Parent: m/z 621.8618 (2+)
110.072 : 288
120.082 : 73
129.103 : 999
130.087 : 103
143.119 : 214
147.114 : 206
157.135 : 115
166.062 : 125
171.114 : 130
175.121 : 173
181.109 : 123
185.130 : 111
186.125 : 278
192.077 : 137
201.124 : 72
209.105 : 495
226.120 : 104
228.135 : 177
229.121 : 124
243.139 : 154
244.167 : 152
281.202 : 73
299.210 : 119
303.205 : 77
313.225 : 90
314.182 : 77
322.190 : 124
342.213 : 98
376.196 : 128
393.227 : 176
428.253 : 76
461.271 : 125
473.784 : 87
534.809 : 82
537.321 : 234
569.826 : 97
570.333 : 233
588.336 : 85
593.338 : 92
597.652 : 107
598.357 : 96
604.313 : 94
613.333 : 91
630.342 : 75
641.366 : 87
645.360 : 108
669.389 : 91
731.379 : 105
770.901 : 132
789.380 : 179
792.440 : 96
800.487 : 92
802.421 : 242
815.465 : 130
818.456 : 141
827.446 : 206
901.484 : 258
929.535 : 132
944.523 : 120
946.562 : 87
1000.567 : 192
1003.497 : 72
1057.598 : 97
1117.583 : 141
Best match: NKAELVAAVAEK
Posterior probability: 0.85
Other possibilities: none in contention
Modified residues: none
Elemental formula: C54H95N15O18
Backbone bonds with an ion: 5 of 11
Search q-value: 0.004
Source protein: Bacterial DNA-binding protein (DEACI_0534, A0A8S0X396)
Location: 2-13
Protein's organism: Acididesulfobacillus acetoxydans
Observed mass: 1241.709 Da
Stretches of unproven order: N1-K2, L5-V6, A7-E11
Fragment ions:
- 147.114: y1
- 588.336: y6
- 800.487: y8
- 929.535: y9
- 1000.567: y10
- 314.182: b3
- 129.103: y1-H2O
- 130.087: y1-NH3
- 428.253: y4-H2O
- 669.389: y7-H2O
- 226.120: b2-NH3
Likely co-fragmented peptide: GKIEAVGGKVEVG [z=2] - b2 186.125, b3 299.210, b6 598.357, y7 645.360, y9 815.465

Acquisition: Biological source: Acididesulfobacillus acetoxydans. Experimental condition: strain: DSM 29876; material: cells; medium: anoxic basal medium with glycerol and yeast extract; time: mid-exponential phase; treatment: nitrate as electron acceptor (20 mM nitrate). Proteolysis: trypsin. Acquisition details: instrument Orbitrap Exploris 480, fragmentation HCD.